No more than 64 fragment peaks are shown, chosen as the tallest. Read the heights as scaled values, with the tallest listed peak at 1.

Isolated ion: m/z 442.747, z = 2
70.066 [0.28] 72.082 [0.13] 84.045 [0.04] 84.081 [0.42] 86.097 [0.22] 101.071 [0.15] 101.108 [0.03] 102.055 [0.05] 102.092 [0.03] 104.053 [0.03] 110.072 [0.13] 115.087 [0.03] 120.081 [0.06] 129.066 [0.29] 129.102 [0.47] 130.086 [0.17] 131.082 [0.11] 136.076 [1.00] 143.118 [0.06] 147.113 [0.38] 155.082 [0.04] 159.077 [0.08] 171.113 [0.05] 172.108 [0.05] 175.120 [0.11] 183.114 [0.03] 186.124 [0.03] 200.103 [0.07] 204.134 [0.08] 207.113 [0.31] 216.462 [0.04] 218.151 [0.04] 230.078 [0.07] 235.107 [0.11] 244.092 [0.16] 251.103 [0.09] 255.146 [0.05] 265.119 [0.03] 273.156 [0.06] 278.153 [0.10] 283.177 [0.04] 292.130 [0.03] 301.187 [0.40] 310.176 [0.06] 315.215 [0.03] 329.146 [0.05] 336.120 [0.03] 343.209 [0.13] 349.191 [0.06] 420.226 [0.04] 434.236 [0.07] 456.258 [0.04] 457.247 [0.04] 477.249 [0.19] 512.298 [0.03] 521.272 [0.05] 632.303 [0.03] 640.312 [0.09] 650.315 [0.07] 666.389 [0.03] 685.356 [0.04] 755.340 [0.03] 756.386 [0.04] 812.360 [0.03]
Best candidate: KAVEFYK
Confidence in the match: 0.99
Not ruled out: -
Mods: none; Molecular formula: C43H65N9O11; Monoisotopic mass: 883.4804 Da; Explained intensity: 41%; Bonds covered: 4 of 6; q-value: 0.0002; Organism: Ectocarpus siliculosus
Matched peaks: y1 at 147.113, y2 at 310.176, y3 at 457.247, y5 at 685.356, y1-H2O at 129.102, y1-NH3 at 130.086, b2-NH3 at 183.114, a1 at 101.108, parent-NH3 2+ at 434.236, imm. V at 72.082, imm. E-H2O at 84.045, imm. K-NH3 at 84.081, imm. E at 102.055, imm. F at 120.081, imm. Y at 136.076
Probably co-isolated: AGDYGAAMK, 2+, precursor 442.20. Ions: b2 at 129.066, b3 at 244.092, y2 at 278.153, y3 at 349.191, y4 at 420.226, y5 at 477.249, y6 at 640.312, y7 at 755.340, y8 at 812.360

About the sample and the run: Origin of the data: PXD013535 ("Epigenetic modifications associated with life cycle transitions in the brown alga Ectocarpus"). Source organism: Ectocarpus siliculosus. Recorded for this sample: strain: Ec32; material: histones from isolated nuclei; extract: acid-extracted histones, SDS-PAGE gel band, protease digest. Digestion: trypsin. Fragmentation: HCD; instrument: Q Exactive HF-X.